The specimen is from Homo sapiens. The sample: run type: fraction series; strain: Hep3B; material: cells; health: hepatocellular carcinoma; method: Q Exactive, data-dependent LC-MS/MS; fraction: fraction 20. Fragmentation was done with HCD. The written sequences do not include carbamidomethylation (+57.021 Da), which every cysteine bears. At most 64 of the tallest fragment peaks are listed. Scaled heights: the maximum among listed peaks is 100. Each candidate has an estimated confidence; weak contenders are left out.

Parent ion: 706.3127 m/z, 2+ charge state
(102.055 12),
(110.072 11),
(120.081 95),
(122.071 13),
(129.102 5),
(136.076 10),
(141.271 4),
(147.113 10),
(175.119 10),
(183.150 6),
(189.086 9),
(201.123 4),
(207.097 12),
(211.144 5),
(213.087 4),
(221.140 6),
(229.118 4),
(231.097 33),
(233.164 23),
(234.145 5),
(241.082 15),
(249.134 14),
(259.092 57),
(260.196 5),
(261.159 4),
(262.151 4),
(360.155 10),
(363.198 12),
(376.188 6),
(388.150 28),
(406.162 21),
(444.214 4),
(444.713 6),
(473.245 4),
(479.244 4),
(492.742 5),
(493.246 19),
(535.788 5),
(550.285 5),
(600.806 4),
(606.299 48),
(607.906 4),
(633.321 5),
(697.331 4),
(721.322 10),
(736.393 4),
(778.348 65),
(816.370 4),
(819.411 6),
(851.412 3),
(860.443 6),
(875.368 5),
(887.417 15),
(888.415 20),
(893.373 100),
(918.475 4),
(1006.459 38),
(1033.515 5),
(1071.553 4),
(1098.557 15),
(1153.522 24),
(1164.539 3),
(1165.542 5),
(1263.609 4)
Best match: EQ(deam)FLDGDGWTSR (99%)
Chemical formula: C61H86N16O23 | Matched intensity: 69% | Cleavages seen: 9 of 11 | Taxon: Homo sapiens
Assigned peaks: 102.06: a1, 120.08: imm(F), 175.12: y1, 189.09: TS internal, 201.12: LD-28 internal, 229.12: LD internal, 231.10: a2, 233.16: FL-28 internal, 241.08: b2-18, 259.09: b2, 261.16: FL internal, 262.15: y2, 363.20: y3, 376.19: FLD internal, 388.15: b3-18, 406.16: b3, 606.30: y5, 721.32: y6, 778.35: y7, 875.37: y8-18, 893.37: y8, 1006.46: y9, 1153.52: y10